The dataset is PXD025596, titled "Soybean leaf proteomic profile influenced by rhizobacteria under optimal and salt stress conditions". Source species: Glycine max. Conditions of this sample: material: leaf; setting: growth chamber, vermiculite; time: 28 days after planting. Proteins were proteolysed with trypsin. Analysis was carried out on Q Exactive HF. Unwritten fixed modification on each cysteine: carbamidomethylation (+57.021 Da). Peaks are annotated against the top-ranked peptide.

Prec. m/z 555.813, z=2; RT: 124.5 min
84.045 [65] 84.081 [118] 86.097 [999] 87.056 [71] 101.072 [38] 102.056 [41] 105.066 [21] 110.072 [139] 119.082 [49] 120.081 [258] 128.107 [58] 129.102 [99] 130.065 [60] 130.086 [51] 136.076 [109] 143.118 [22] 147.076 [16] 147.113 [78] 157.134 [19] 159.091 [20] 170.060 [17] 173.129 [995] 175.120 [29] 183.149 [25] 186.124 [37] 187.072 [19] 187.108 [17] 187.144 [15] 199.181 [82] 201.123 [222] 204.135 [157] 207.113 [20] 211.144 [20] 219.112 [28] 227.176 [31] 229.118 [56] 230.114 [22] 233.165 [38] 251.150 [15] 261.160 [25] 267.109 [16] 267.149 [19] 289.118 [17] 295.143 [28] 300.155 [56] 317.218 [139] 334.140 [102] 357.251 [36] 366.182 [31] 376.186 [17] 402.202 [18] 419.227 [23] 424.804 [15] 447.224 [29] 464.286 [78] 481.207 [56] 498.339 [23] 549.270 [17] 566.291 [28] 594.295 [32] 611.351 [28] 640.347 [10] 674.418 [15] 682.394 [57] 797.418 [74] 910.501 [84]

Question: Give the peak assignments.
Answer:
Imm-K-NH3: 84.081
Imm-L/I: 86.097
Imm-F: 120.081
y1-H2O: 129.102
y1-NH3: 130.086
y1: 147.113
a2: 173.129
y2-H2O: 186.124
DA internal: 187.072
y2-NH3: 187.108
IL-CO internal: 199.181
b2: 201.123
y2: 204.135
AF internal: 219.112
IL internal: 227.176
LD internal: 229.118
FL-CO internal: 233.165
FL internal: 261.160
FF-CO internal: 267.149
FF internal: 295.143
LDA internal: 300.155
y3: 317.218
DAF internal: 334.140
AFF internal: 366.182
LDAF internal: 447.224
y4: 464.286
DAFF internal: 481.207
y5: 611.351
y6: 682.394
y7: 797.418
y8: 910.501

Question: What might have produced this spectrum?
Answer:
1. SILDAFFLGK (0.99)

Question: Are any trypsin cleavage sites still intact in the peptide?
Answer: It has none.

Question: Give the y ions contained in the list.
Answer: y1, y2, y3, y4, y5, y6, y7 and y8.

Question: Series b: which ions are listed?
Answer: b2.